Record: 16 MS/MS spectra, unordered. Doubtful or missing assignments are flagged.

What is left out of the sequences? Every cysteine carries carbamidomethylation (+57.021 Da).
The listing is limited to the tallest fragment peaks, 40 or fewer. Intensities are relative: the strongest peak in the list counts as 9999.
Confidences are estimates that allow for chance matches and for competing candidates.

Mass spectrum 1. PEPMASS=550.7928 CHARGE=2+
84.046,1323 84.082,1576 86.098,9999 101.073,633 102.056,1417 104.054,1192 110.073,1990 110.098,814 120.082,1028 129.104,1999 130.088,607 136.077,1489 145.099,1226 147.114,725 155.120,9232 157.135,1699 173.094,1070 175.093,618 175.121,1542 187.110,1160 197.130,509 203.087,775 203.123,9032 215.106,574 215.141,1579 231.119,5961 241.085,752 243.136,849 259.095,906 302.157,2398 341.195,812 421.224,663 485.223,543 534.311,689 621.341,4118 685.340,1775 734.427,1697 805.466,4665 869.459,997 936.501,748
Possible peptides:
1. VMAISLYM[Oxidation]R with an M+1 precursor	secure, 99%
Modifications: oxidation on M8
Ion assignments:
| m/z | ion |
|---|---|
| 86.098 | imm(L/I) |
| 104.054 | imm(M) |
| 136.077 | imm(Y) |
| 175.093 | internal-MA-CO |
| 175.121 | y1 |
| 203.087 | internal-MA |
| 203.123 | a2 |
| 231.119 | b2 |
| 302.157 | b3 |
| 421.224 | y3-CH4SO |
| 485.223 | y3 |
| 534.311 | y4-CH4SO |
| 621.341 | y5-CH4SO |
| 685.340 | y5 |
| 734.427 | y6-CH4SO |
| 805.466 | y7-CH4SO |
| 869.459 | y7 |
| 936.501 | y8-CH4SO |

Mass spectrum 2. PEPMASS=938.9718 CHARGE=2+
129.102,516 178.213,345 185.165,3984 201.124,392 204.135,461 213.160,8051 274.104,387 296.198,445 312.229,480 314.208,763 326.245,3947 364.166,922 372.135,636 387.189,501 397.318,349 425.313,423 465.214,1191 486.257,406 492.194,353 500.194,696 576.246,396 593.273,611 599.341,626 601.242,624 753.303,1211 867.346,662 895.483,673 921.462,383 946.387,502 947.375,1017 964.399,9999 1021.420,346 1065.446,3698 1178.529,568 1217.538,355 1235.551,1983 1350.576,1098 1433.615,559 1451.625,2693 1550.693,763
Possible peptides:
1. IVLVTDGLTPNCQTCGK with an M+1 precursor	secure, 99%
Modifications: only the fixed ones
Ion assignments:
| m/z | ion |
|---|---|
| 129.102 | y1-H2O |
| 185.165 | a2 |
| 201.124 | internal-VT |
| 204.135 | y2 |
| 213.160 | b2 |
| 274.104 | internal-TDG |
| 296.198 | internal-LVT-H2O |
| 312.229 | internal-VLV |
| 314.208 | internal-LVT |
| 326.245 | b3 |
| 364.166 | y3 |
| 372.135 | internal-PNC |
| 387.189 | internal-TDGL |
| 397.318 | a4 |
| 425.313 | b4 |
| 465.214 | y4 |
| 500.194 | internal-PNCQ |
| 576.246 | y5-NH3 |
| 593.273 | y5 |
| 601.242 | internal-PNCQT |
| 753.303 | y6 |
| 867.346 | y7 |
| 946.387 | y8-H2O |
| 947.375 | y8-NH3 |
| 964.399 | y8 |
| 1065.446 | y9 |
| 1178.529 | y10 |
| 1217.538 | y11-H2O |
| 1235.551 | y11 |
| 1350.576 | y12 |
| 1433.615 | y13-H2O |
| 1451.625 | y13 |
| 1550.693 | y14 |

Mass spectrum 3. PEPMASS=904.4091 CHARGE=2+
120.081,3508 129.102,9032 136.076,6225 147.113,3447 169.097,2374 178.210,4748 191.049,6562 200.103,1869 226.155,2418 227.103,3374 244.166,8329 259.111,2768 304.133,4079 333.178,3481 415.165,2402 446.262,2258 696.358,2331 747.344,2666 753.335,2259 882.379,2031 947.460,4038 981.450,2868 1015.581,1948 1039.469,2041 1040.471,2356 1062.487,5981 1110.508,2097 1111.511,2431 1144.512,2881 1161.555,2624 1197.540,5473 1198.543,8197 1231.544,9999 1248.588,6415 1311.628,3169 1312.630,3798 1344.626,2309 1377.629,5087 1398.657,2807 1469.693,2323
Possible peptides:
1. [Acetyl]-M[Oxidation]LQESVDSLFDNSHK	secure, 99%
Modifications: acetylation on the N-terminus and oxidation on M1
Ion assignments:
| m/z | ion |
|---|---|
| 120.081 | imm(F) |
| 129.102 | y1-H2O |
| 147.113 | y1 |
| 747.344 | y6 |
| 947.460 | y8 |
| 1062.487 | y9 |
| 1161.555 | y10 |
| 1248.588 | y11 |
| 1377.629 | y12 |

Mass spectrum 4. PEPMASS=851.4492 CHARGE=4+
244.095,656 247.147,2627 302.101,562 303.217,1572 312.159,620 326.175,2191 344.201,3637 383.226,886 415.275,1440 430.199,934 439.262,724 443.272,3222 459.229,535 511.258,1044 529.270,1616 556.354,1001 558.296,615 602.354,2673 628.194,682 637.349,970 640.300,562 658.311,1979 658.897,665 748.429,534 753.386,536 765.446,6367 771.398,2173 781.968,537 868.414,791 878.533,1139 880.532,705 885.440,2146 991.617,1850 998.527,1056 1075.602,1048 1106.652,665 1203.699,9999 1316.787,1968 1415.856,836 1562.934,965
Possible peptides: unassigned

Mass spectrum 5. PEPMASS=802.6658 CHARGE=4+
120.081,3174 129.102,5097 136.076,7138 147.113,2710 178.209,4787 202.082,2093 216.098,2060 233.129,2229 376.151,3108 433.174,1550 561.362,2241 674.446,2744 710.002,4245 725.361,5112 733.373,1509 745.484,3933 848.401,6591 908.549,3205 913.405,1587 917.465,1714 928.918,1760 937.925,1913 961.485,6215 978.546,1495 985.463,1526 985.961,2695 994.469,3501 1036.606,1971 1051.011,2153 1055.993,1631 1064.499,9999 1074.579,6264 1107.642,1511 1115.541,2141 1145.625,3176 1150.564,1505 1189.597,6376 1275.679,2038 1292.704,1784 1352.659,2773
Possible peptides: unknown

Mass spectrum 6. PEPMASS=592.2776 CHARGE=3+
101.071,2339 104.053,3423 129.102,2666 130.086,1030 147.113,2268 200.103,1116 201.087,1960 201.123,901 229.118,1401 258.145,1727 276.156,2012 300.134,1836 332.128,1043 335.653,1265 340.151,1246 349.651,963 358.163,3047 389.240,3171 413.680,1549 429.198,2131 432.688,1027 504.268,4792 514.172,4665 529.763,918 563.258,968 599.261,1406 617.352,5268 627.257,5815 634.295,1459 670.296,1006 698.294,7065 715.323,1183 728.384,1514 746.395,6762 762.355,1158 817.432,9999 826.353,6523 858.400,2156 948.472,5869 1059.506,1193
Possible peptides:
1. NM[Oxidation]HDLAQMAEIDLEK with an M+1 precursor	secure, 99%
Modifications: oxidation on M2
Ion assignments:
| m/z | ion |
|---|---|
| 101.071 | imm(Q) |
| 104.053 | imm(M) |
| 129.102 | y1-H2O |
| 130.086 | y1-NH3 |
| 147.113 | y1 |
| 200.103 | internal-AQ |
| 201.087 | internal-AE |
| 201.123 | internal-DL-CO |
| 229.118 | internal-DL |
| 258.145 | y2-H2O |
| 276.156 | y2 |
| 332.128 | internal-MAE |
| 340.151 | internal-EID-H2O |
| 349.651 | b6++ |
| 358.163 | internal-EID |
| 389.240 | y3 |
| 413.680 | b7++ |
| 429.198 | internal-AEID |
| 504.268 | y4 |
| 514.172 | b4 |
| 529.763 | y9-H2O++ |
| 563.258 | b5-CH4SO |
| 599.261 | a5 |
| 617.352 | y5 |
| 627.257 | b5 |
| 634.295 | b6-CH4SO |
| 670.296 | a6 |
| 698.294 | b6 |
| 728.384 | y6-H2O |
| 746.395 | y6 |
| 762.355 | b7-CH4SO |
| 817.432 | y7 |
| 826.353 | b7 |
| 948.472 | y8 |
| 1059.506 | y9-NH3 |

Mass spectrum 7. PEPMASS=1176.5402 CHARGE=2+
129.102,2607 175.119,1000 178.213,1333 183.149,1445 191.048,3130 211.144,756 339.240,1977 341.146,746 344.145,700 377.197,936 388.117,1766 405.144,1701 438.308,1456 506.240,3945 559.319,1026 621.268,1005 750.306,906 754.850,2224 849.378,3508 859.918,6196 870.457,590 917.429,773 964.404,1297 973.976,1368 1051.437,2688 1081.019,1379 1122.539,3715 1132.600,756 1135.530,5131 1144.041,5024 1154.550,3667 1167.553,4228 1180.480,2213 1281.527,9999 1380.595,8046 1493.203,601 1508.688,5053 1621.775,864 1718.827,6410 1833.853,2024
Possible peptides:
1. [Acetyl]-M[Oxidation]VDLDPIKVTESDVEDEMAR with an M+2 precursor	probable, 90%
Modifications: acetylation on the N-terminus and oxidation on M1
Ion assignments:
| m/z | ion |
|---|---|
| 175.119 | y1 |
| 183.149 | internal-PI-CO |
| 211.144 | internal-PI |
| 339.240 | internal-PIK |
| 344.145 | internal-DLD |
| 377.197 | y3 |
| 438.308 | internal-PIKV |
| 506.240 | y4 |
| 621.268 | y5 |
| 750.306 | y6 |
| 754.850 | y13++ |
| 849.378 | y7 |
| 859.918 | y15++ |
| 917.429 | y16++ |
| 964.404 | y8 |
| 973.976 | y17++ |
| 1051.437 | y9 |
| 1081.019 | y19++ |
| 1180.480 | y10 |
| 1281.527 | y11 |
| 1380.595 | y12 |
| 1508.688 | y13 |
| 1621.775 | y14 |
| 1718.827 | y15 |
| 1833.853 | y16 |

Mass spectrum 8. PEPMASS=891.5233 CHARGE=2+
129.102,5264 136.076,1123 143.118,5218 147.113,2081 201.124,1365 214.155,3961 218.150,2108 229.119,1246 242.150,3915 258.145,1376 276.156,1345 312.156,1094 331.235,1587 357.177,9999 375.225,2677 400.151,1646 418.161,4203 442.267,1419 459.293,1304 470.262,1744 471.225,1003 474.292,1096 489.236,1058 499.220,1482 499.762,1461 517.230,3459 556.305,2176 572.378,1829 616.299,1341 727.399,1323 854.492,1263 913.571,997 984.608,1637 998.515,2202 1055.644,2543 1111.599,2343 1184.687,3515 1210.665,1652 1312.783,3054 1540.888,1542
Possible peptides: no peptide assigned

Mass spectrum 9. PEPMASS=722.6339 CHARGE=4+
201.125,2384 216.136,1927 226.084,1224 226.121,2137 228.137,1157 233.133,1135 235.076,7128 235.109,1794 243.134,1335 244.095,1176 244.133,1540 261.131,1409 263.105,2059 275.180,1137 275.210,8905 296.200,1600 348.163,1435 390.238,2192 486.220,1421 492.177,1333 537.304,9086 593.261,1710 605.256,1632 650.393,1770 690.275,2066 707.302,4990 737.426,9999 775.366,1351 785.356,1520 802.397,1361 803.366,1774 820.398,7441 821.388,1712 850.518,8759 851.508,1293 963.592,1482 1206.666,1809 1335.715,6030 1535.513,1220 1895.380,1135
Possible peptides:
1. SKDFDNLLTGISM[Oxidation]IENEILSIFDKK with an M+1 precursor	secure, 99%
Modifications: oxidation on M13
Ion assignments:
| m/z | ion |
|---|---|
| 201.125 | internal-IS |
| 216.136 | b2 |
| 226.084 | internal-EN-H2O |
| 228.137 | internal-NL |
| 233.133 | internal-M[Oxidation]I-CO |
| 235.076 | internal-SM[Oxidation] |
| 235.109 | internal-DF-CO |
| 243.134 | internal-IE |
| 244.095 | internal-EN |
| 244.133 | internal-KD |
| 261.131 | internal-M[Oxidation]I |
| 263.105 | internal-DF |
| 275.210 | y2 |
| 348.163 | internal-ISM[Oxidation] |
| 390.238 | y3 |
| 486.220 | internal-IENE |
| 492.177 | internal-DFDN |
| 537.304 | y4 |
| 593.261 | b5 |
| 650.393 | y5 |
| 690.275 | b6-NH3 |
| 707.302 | b6 |
| 737.426 | y6 |
| 803.366 | b7-NH3 |
| 820.398 | b7 |
| 821.388 | b7 isotope |
| 850.518 | y7 |
| 851.508 | y7 isotope |
| 963.592 | y8 |
| 1206.666 | y10 |
| 1335.715 | y11 |

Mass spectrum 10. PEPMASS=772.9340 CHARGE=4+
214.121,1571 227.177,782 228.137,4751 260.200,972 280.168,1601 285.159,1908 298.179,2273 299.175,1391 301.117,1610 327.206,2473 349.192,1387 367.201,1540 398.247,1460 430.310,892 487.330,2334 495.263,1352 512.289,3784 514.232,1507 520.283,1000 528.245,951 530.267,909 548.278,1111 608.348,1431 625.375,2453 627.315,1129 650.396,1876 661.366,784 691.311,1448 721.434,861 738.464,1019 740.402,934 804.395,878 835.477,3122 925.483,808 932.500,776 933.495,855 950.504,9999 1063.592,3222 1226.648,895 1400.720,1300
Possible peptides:
1. NIVNAIIGDQNVILPISSYIN[Deamidated]GQYGGLIK with an M+1 precursor	favoured, 75%
2. NIVNAIIGDQN[Deamidated]VILPISSYIN[Deamidated]GQYGGLIK	outside chance, 15%
3. NIVNAIIGDQ[Deamidated]NVILPISSYIN[Deamidated]GQYGGLIK	outside chance, 10%
Ion assignments for the first candidate:
| m/z | ion |
|---|---|
| 214.121 | internal-VN |
| 227.177 | internal-II |
| 228.137 | b2 |
| 260.200 | y2 |
| 280.168 | internal-PIS-H2O |
| 285.159 | internal-VNA |
| 298.179 | internal-PIS |
| 299.175 | internal-NAI |
| 301.117 | internal-GDQ |
| 327.206 | b3 |
| 398.247 | internal-IVNA |
| 430.310 | y4 |
| 487.330 | y5 |
| 495.263 | b5-NH3 |
| 512.289 | b5 |
| 548.278 | internal-PISSY |
| 608.348 | b6-NH3 |
| 625.375 | b6 |
| 650.396 | y6 |
| 661.366 | internal-PISSYI |
| 721.434 | b7-NH3 |
| 738.464 | b7 |
| 835.477 | y8 |
| 950.504 | y9 |
| 1063.592 | y10 |
| 1226.648 | y11 |
| 1400.720 | y13 |

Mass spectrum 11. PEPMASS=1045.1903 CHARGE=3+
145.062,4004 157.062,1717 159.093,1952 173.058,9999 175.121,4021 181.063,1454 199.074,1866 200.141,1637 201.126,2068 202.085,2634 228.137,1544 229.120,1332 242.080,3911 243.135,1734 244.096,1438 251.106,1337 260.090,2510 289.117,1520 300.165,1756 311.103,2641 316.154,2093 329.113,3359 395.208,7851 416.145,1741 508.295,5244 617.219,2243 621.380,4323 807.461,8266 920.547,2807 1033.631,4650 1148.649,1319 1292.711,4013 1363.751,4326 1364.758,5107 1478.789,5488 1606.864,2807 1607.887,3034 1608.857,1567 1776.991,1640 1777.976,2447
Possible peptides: no reliable match

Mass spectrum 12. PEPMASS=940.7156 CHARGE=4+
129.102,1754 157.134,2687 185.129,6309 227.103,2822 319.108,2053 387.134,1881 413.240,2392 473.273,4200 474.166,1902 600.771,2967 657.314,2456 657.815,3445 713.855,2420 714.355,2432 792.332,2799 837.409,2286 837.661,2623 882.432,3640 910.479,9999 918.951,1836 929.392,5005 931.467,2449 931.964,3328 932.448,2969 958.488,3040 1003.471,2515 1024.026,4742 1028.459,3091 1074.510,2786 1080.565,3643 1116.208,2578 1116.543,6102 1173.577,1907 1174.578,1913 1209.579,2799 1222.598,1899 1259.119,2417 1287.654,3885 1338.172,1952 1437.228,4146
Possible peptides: none found

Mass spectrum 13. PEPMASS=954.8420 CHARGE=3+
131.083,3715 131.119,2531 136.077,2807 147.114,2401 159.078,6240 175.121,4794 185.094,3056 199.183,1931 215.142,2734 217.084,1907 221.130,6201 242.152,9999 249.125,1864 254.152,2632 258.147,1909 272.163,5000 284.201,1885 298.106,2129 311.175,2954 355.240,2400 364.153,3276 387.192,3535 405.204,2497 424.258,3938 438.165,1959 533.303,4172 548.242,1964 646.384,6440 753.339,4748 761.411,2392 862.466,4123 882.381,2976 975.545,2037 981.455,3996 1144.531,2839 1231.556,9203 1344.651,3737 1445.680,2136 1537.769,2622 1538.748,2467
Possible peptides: no confident match

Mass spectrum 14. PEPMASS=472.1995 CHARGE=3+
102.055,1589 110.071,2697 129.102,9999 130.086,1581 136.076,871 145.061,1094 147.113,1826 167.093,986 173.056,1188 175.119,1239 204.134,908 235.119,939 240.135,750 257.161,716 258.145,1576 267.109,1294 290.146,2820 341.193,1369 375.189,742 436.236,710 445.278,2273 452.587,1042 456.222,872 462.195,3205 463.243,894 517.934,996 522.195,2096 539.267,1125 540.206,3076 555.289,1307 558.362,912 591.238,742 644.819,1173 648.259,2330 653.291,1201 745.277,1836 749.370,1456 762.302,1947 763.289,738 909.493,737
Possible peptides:
1. HEN[Deamidated]GTINGEGDDR	secure, 99%
Modifications: deamidation on N3
Ion assignments:
| m/z | ion |
|---|---|
| 102.055 | imm(E) |
| 110.071 | imm(H) |
| 175.119 | y1 |
| 267.109 | b2 |
| 290.146 | y2 |
| 462.195 | y4 |
| 522.195 | b5-H2O |
| 540.206 | b5 |
| 591.238 | y5 |
| 648.259 | y6 |
| 653.291 | b6 |
| 745.277 | y7-NH3 |
| 762.302 | y7 |

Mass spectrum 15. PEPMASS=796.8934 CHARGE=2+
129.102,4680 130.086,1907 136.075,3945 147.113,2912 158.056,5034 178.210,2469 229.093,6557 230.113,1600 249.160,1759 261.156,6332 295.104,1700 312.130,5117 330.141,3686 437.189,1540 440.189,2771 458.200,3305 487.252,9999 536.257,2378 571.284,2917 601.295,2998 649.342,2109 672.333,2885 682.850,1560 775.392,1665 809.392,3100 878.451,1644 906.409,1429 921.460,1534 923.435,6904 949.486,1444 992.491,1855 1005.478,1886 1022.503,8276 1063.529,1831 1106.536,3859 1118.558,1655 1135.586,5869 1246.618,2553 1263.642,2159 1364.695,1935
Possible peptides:
1. [Acetyl]-N[Deamidated]ATQIVNHANPENK	probable, 90%
Modifications: acetylation on the N-terminus and deamidation on N1
Ion assignments:
| m/z | ion |
|---|---|
| 129.102 | y1-H2O |
| 130.086 | y1-NH3 |
| 147.113 | y1 |
| 230.113 | internal-TQ |
| 261.156 | y2 |
| 437.189 | internal-NHAN |
| 487.252 | y4 |
| 601.295 | y5 |
| 672.333 | y6 |
| 682.850 | y12++ |
| 809.392 | y7 |
| 906.409 | y8-NH3 |
| 923.435 | y8 |
| 992.491 | b9 |
| 1005.478 | y9-NH3 |
| 1022.503 | y9 |
| 1106.536 | b10 |
| 1118.558 | y10-NH3 |
| 1135.586 | y10 |
| 1246.618 | y11-NH3 |
| 1263.642 | y11 |
| 1364.695 | y12 |

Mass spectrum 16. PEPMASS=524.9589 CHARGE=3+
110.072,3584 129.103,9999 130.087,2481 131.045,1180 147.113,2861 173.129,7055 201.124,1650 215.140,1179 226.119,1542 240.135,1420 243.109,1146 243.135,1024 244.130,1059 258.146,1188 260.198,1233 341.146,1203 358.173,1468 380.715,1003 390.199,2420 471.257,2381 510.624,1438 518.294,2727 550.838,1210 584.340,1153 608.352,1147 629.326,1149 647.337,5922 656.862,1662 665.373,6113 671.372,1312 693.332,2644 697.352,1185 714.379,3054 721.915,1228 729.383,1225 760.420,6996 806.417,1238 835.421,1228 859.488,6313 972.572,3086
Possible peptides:
1. [Acetyl]-SINDKIVIEKNEK with an M+1 precursor	probable, 90%
Modifications: acetylation on the N-terminus
Ion assignments:
| m/z | ion |
|---|---|
| 129.103 | y1-H2O |
| 130.087 | y1-NH3 |
| 147.113 | y1 |
| 215.140 | a2 |
| 243.135 | b2 |
| 244.130 | internal-DK |
| 258.146 | y2-H2O |
| 358.173 | internal-NDK |
| 380.715 | y6++ |
| 390.199 | y3 |
| 471.257 | internal-INDK |
| 518.294 | y4 |
| 550.838 | y9++ |
| 608.352 | y10++ |
| 629.326 | y5-H2O |
| 647.337 | y5 |
| 656.862 | y11-NH3++ |
| 665.373 | y11++ |
| 721.915 | y12++ |
| 760.420 | y6 |
| 859.488 | y7 |
| 972.572 | y8 |

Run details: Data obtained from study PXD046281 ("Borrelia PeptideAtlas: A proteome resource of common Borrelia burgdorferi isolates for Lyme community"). The sample was prepared from Borreliella burgdorferi.